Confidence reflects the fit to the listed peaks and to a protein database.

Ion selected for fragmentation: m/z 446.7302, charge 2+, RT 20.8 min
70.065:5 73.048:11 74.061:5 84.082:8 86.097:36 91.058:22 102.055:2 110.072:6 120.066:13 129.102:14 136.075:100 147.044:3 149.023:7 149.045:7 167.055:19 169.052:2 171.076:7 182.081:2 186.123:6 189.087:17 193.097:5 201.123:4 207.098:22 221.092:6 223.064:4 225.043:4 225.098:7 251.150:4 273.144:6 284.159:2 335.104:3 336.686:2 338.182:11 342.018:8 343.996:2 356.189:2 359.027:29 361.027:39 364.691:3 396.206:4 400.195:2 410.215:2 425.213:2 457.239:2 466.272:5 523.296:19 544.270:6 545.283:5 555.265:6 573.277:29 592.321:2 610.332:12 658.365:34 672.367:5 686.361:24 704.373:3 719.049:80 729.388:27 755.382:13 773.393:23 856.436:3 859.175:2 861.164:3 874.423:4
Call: YGKSHLST (prob. 99%)
Modified residues: none | Calculated mass: 891.4450 Da | Precursor error: +0.9 ppm | Species: Homo sapiens
Matched peaks: 74.061 is immonium T, 84.082 is immonium K-NH3, 86.097 is immonium L/I, 102.055 is y1-H2O, 110.072 is immonium H, 120.066 is y1, 136.075 is immonium Y, 186.123 is internal GK, 189.087 is y2-H2O, 193.097 is a2, 201.123 is internal LS, 207.098 is y2, 221.092 is b2, 225.098 is internal SH, 251.150 is internal HL, 336.686 is y6++, 338.182 is internal SHL, 356.189 is y7-H2O++, 410.215 is internal GKSH, 425.213 is internal SHLS, 457.239 is y4, 544.270 is y5, 545.283 is a5, 555.265 is b5-H2O, 573.277 is b5, 658.365 is a6, 672.367 is y6, 686.361 is b6, 729.388 is y7, 755.382 is b7-H2O, 773.393 is b7

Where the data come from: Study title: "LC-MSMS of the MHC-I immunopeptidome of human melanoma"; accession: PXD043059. The sample was obtained from Homo sapiens. Experimental condition: extract: MHC class I immunoprecipitated peptides. The spectra come from peptides that were not subjected to protease digestion. Which instrument? orbitrap.